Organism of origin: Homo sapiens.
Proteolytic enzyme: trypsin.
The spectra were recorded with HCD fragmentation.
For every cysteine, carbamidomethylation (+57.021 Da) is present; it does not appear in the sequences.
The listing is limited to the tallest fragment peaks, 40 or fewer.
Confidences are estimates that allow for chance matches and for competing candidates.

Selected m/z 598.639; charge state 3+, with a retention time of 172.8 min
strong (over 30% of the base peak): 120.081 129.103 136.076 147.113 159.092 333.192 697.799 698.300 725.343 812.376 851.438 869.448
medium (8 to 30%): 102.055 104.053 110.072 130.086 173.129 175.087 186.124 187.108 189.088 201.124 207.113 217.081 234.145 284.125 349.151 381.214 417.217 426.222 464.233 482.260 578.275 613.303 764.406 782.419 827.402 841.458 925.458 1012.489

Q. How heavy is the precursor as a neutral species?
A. Subtract 1.00728 from the m/z and multiply the result by 3: 1792.895 Da.

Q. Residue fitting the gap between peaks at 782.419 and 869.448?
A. Observed difference: 87.029. Matching residue: serine (S). Residue mass: 87.032.

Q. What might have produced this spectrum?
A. NVRIDPSSLSFNMWK
Conf.: 99%
Lower-ranked matches: nothing close

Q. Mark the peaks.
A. 104.053 (immonium M), 120.081 (immonium F), 129.103 (y1-H2O), 130.086 (y1-NH3), 147.113 (y1), 159.092 (immonium W), 173.129 (internal-SL-CO), 186.124 (a2), 201.124 (internal-SL), 333.192 (y2), 349.151 (internal-SFN), 426.222 (b8-H2O++), 464.233 (y3), 578.275 (y4), 725.343 (y5), 764.406 (b7-H2O), 782.419 (b7), 812.376 (y6), 841.458 (a8), 851.438 (b8-H2O), 869.448 (b8), 925.458 (y7), 1012.489 (y8)

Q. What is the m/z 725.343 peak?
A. The peak at m/z 725.343 comes from y5, that is, the last 5 residues (FNMWK), charge 1+.